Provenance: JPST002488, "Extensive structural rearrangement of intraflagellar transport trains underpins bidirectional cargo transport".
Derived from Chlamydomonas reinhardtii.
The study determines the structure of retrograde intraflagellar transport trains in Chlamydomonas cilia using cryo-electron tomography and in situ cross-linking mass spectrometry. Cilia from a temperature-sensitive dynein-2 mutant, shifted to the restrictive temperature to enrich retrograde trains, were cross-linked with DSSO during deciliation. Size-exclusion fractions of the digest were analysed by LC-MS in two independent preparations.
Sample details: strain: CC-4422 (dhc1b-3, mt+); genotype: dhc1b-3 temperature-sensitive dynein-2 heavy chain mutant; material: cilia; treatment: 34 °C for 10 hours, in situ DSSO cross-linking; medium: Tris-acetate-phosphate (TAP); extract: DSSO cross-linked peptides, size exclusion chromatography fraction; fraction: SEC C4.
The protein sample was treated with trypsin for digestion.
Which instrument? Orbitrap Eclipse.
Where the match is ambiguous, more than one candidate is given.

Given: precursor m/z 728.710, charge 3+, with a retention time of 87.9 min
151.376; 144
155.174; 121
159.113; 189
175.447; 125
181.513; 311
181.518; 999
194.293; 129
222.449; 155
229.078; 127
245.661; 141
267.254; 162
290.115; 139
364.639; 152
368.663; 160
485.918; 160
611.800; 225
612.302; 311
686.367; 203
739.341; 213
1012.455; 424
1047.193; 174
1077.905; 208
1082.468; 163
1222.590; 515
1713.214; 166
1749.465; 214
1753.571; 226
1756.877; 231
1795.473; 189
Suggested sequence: SVPVPAGGPSLPILC[+57.0215]SFWDGK, probability 60%; or something unlisted, probability 40%
Observed mass: 2183.108 Da
Fragment ions: 1222.590 -> y10, 1012.455 -> y8, 612.302 -> y10^2 iso1, 611.800 -> y10^2, 739.341 -> y6, 159.113 -> a2